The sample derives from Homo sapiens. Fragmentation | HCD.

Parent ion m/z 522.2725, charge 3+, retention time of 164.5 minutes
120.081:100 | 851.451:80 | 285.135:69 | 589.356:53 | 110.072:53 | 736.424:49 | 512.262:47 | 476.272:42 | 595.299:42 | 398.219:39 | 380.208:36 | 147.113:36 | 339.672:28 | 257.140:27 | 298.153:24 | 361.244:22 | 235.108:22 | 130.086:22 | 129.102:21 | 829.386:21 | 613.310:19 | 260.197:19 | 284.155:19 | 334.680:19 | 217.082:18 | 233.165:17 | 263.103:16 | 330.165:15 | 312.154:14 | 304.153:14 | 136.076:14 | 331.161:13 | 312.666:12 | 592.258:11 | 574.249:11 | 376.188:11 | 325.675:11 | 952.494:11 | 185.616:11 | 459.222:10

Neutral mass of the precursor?
Mass (neutral) 1563.796 Da, computed as (m/z − 1.00728) × 3.

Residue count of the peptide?
The peptide is 13 residues long.

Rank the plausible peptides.
HFLNTTDFLDTIK
Reliability: 0.99
Alternatives: n/a

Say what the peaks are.
- 110.072: imm. H
- 120.081: imm. F
- 129.102: y1-H2O
- 130.086: y1-NH3
- 147.113: y1
- 217.082: int. TD
- 235.108: int. DF-CO
- 257.140: a2
- 260.197: y2
- 263.103: int. DF
- 285.135: b2
- 298.153: b5-H2O 2+
- 312.154: int. LDT-H2O
- 330.165: int. LDT
- 361.244: y3
- 376.188: int. DFL
- 380.208: b3-H2O
- 398.219: b3
- 476.272: y4
- 512.262: b4
- 589.356: y5
- 595.299: b5-H2O
- 613.310: b5
- 736.424: y6
- 829.386: b7
- 851.451: y7
- 952.494: y8